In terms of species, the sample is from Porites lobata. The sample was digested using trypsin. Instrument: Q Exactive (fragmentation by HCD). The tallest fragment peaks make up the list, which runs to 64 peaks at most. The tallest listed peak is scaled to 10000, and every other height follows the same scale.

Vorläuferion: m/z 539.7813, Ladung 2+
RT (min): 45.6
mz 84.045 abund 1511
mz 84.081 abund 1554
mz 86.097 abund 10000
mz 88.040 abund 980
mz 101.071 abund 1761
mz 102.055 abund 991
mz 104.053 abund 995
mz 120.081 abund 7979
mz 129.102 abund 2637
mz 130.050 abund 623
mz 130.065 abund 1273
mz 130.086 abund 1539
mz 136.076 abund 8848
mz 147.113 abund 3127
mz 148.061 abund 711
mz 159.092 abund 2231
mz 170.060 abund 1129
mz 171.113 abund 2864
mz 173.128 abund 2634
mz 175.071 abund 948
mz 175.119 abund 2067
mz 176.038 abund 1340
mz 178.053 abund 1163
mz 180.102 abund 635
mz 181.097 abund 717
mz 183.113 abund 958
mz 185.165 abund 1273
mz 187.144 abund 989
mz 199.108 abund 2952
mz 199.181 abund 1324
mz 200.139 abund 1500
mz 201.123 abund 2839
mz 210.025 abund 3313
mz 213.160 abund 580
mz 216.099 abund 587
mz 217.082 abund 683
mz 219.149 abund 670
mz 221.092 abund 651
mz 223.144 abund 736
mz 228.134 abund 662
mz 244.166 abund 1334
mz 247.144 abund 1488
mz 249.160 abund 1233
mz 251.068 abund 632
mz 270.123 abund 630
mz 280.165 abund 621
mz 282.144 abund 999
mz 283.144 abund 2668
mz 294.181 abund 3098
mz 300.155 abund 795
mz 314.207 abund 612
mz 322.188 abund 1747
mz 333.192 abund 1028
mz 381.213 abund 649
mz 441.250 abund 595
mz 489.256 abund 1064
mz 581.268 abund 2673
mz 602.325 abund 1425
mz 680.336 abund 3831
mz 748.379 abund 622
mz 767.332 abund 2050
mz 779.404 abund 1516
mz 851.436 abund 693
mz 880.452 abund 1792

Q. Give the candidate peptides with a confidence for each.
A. TPTVVSFGDR
Probability: 99%

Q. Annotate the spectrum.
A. 175.119 y1 | 581.268 y5 | 680.336 y6 | 779.404 y7 | 880.452 y8 | 489.256 y9++ | 199.108 b2 | 300.155 b3 | 181.097 b2-H2O | 282.144 b3-H2O | 381.213 b4-H2O | 171.113 a2 | 88.040 imm. D | 120.081 imm. F

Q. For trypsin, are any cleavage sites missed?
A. There are none.